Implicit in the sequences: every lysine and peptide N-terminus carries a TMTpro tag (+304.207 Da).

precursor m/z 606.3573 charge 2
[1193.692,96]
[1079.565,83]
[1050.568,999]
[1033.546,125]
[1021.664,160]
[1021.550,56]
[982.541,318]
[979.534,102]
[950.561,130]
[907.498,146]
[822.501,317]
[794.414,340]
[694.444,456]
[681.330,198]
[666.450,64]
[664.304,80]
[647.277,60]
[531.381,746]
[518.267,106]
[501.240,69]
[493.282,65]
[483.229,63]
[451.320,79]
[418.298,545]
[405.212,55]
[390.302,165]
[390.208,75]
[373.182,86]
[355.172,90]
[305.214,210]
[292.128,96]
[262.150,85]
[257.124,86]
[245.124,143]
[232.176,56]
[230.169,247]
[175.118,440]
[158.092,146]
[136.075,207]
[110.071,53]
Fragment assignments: 175.118 (y(1)) | 262.150 (y(2)) | 390.208 (y(3)) | 518.267 (y(4)) | 681.330 (y(5)) | 794.414 (y(6)) | 418.298 (b(1)) | 531.381 (b(2)) | 694.444 (b(3)) | 822.501 (b(4)) | 950.561 (b(5)) | 158.092 (y(1)-NH3) | 245.124 (y(2)-NH3) | 373.182 (y(3)-NH3) | 501.240 (y(4)-NH3) | 664.304 (y(5)-NH3) | 390.302 (a(1)) | 666.450 (a(3)) | 257.124 (internal-QQ) | 292.128 (internal-YQ) | 405.212 (internal-LYQ) | 136.075 (immonium Y) | 305.214 (cleaved tag)
Call: LLYQQSR
P(correct): 99%
Mods: only the fixed ones | Molecular formula: C48[13C]7H91N13[15N]2O15 | Calculated monoisotopic mass: 1210.6995 Da | Error: +0.5 ppm | Intensity explained: 63% | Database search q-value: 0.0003 | Protein: Ryanodine receptor 1 (Ryr1, E9PZQ0) | Protein's organism: Mus musculus | Neutral mass: 1210.700 Da

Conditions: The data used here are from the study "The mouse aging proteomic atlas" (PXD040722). The biological material was derived from Mus musculus. Recorded for this sample: strain: C57BL/6J; genotype: wild type; mixed in run: ages 6, 15, 24 and 30 months. The peptides come from proteins digested with trypsin. Which instrument? Orbitrap Fusion Lumos.